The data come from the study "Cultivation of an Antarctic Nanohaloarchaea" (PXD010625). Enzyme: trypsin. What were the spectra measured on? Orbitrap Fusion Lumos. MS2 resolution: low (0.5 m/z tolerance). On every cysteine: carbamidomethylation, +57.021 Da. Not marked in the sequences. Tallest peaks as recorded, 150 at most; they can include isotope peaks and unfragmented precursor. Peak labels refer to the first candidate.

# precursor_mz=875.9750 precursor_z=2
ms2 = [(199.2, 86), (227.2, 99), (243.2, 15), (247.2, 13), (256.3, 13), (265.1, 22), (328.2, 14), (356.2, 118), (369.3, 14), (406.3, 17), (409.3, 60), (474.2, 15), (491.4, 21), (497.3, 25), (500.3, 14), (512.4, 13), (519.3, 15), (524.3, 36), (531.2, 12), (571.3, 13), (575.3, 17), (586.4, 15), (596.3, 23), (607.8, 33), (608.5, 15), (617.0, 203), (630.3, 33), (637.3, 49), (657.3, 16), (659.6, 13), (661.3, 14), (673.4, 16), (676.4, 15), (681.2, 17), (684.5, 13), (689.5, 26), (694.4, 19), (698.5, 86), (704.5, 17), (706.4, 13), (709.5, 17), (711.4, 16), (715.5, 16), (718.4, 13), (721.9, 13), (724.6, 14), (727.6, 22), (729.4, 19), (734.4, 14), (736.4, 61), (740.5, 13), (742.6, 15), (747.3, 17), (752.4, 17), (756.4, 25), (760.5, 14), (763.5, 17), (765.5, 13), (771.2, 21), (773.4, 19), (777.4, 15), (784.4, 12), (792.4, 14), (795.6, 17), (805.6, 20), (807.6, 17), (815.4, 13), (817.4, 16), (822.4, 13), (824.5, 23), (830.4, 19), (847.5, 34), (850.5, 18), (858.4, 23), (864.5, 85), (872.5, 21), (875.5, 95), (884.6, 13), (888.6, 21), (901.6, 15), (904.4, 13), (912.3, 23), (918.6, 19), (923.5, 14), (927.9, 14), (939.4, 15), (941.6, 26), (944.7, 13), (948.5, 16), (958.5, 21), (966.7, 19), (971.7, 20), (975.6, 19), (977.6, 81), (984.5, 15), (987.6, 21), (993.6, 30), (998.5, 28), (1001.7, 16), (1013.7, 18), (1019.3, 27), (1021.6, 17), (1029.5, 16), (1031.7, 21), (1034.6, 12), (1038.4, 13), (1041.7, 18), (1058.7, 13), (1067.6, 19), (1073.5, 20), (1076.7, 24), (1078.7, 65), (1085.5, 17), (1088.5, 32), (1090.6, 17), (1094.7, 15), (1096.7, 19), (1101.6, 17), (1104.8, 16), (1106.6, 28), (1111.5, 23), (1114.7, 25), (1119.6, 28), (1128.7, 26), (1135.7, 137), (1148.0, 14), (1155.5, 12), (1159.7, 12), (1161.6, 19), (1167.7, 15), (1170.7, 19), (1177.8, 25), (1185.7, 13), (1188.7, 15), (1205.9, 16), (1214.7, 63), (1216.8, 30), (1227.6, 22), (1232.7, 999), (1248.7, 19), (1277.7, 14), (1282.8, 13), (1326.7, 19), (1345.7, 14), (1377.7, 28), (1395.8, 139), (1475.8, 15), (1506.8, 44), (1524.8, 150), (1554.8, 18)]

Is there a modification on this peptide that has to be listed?
Nope.

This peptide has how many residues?
Number of residues: 15.

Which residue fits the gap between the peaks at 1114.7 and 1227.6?
The gap amounts to 112.9; the matching residue is leucine or isoleucine (L/I) at residue mass 113.1.

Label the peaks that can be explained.
409.3: y3
524.3: y4
637.3: y5
736.4: y6
864.5: y7
977.6: y8
1078.7: y9
1135.7: y10
1232.7: y11
617.0: y11(2+)
1395.8: y12
698.5: y12(2+)
1524.8: y13
227.2: b2
356.2: b3
1114.7: b10
1227.6: b11
847.5: y7-17
1214.7: y11-18
1377.7: y12-18
1506.8: y13-18
756.4: b7-18
998.5: b9-17
199.2: a2
491.4: a4
987.6: a9

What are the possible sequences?
1. LIEYPGTLQVLDFSR [near certain, 99%]

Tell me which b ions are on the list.
b2, b3, b10 and b11.

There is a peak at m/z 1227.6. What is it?
m/z 1227.6 corresponds to b11, i.e. the first 11 residues (LIEYPGTLQVL), charge 1+.

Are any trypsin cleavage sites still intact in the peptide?
It has none.

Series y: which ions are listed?
y3, y4, y5, y6, y7, y8, y9, y10, y11, y12 and y13.